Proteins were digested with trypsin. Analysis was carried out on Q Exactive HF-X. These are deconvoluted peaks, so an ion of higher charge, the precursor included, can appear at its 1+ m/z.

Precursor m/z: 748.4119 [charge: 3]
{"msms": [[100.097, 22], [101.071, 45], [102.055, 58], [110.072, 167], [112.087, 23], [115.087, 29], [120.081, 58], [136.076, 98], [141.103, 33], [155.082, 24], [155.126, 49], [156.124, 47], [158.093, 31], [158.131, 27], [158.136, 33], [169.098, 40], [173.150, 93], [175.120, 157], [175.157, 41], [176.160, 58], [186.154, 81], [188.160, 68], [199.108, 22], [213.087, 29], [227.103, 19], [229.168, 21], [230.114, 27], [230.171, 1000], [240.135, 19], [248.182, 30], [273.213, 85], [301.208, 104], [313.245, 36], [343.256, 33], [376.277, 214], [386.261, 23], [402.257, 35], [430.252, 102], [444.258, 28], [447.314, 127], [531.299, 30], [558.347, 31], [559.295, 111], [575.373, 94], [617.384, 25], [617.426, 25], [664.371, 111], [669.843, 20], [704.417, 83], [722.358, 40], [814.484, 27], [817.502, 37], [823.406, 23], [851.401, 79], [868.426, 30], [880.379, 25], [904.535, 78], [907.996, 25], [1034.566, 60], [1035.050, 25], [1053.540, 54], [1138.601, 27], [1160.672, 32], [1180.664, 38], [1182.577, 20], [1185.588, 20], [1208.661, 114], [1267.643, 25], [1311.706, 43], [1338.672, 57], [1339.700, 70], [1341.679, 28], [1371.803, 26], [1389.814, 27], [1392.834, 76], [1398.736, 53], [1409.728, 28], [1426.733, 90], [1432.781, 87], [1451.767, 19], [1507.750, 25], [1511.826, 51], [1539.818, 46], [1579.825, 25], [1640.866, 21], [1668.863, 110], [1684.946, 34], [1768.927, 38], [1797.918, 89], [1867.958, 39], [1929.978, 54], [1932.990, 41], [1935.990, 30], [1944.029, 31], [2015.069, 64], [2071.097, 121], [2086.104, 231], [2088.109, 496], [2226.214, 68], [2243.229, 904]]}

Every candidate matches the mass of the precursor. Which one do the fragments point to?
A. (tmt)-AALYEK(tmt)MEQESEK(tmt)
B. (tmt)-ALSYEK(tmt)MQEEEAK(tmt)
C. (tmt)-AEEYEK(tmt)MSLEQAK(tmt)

Answer: C

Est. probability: 99%
Peak assignments: 376.277 is y1; 447.314 is y2; 575.373 is y3; 704.417 is y4; 817.502 is y5; 904.535 is y6; 1392.834 is y8; 1684.946 is y10; 301.208 is b1; 430.252 is b2; 559.295 is b3; 722.358 is b4; 851.401 is b5; 1208.661 is b6; 1339.700 is b7; 1426.733 is b8; 1539.818 is b9; 1668.863 is b10; 1867.958 is b12; 558.347 is y3-NH3; 444.258 is y6-NH3++; 273.213 is a1; 402.257 is a2; 531.299 is a3; 823.406 is a5; 1180.664 is a6; 1311.706 is a7; 1398.736 is a8; 1511.826 is a9; 1640.866 is a10; 2243.229 is precursor; 101.071 is immonium Q; 102.055 is immonium E; 136.076 is immonium Y; 230.171 is tag ion